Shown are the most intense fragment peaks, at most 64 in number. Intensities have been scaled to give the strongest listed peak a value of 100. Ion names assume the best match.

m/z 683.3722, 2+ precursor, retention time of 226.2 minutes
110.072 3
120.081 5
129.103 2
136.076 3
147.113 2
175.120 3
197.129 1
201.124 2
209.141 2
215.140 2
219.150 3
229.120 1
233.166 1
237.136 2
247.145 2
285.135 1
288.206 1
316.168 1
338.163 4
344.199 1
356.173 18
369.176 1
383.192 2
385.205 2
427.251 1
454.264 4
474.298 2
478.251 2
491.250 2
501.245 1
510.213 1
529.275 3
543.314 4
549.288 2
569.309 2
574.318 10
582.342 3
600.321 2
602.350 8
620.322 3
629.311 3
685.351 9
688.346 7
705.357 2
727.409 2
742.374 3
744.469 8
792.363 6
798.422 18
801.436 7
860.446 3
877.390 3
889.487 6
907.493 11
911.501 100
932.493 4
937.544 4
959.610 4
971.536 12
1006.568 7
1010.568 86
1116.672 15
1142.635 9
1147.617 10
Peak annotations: 911.501 -> y_7+, 1010.568 -> y_8+, 356.173 -> b_3+, 798.422 -> y_6+, 574.318 -> y_9++, 120.081 -> F immonium, 338.163 -> b_3-H2O+, 175.120 -> y_1+, 110.072 -> H immonium, 582.342 -> y_4+, 237.136 -> internal HV, 209.141 -> internal HV-CO, 201.124 -> internal LD-CO, 285.135 -> internal FH, 229.120 -> internal LD
Peptide call: AFHVLDTFIFR
ID confidence: 99%
Could also be: n/a
Mods: none
Calculated monoisotopic mass: 1364.7241 Da
Precursor error: +4.2 ppm
Matched intensity: 57%
Cleavages seen: 6 of 10
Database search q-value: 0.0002
Protein match: UDP-galactose transporter family protein (BN1205_057930, B9QJ78)
Protein positions: 137-147

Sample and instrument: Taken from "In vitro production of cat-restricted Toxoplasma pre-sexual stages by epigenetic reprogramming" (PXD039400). Organisms in this study: Homo sapiens and Toxoplasma gondii RH. Enzymatic digestion was performed using trypsin. Spectra were acquired on Q Exactive HF.